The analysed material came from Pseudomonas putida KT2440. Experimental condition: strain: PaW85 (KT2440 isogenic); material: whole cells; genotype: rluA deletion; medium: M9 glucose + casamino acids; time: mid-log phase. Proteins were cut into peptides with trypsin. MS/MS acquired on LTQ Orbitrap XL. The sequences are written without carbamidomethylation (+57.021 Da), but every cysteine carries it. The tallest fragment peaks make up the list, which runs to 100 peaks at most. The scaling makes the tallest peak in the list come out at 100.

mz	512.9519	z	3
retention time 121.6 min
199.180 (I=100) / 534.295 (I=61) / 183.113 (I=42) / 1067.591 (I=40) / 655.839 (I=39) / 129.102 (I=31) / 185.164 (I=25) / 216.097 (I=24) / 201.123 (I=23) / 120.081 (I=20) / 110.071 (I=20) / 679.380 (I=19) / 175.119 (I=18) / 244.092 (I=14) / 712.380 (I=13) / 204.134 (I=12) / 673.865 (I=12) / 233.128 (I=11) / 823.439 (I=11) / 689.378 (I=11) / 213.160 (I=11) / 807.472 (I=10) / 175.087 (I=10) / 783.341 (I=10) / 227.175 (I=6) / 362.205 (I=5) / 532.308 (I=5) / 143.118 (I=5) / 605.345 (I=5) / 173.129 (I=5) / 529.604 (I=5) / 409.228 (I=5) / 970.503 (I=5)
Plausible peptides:
* IINEPYKFGISAGK: almost certain
Modifications: none
Calculated monoisotopic mass: 1535.8348 Da
Share of listed intensity explained: 74%
Taxon: Pseudomonas putida
Precursor neutral mass: 1535.834 Da
Fragment assignments: Imm-F 120.081; y(1)-H2O 129.102; int IS-CO 173.129; int IS-H2O 183.113; a(2) 199.180; int IS 201.123; y(2) 204.134; int SAG 216.097; b(2) 227.175; int NE 244.092; y(4) 362.205; y(6) 532.308; y(10)²⁺ 534.295; y(12)²⁺ 655.839; y(7) 679.380; y(13)²⁺ 712.380; y(8) 807.472; y(10) 1067.591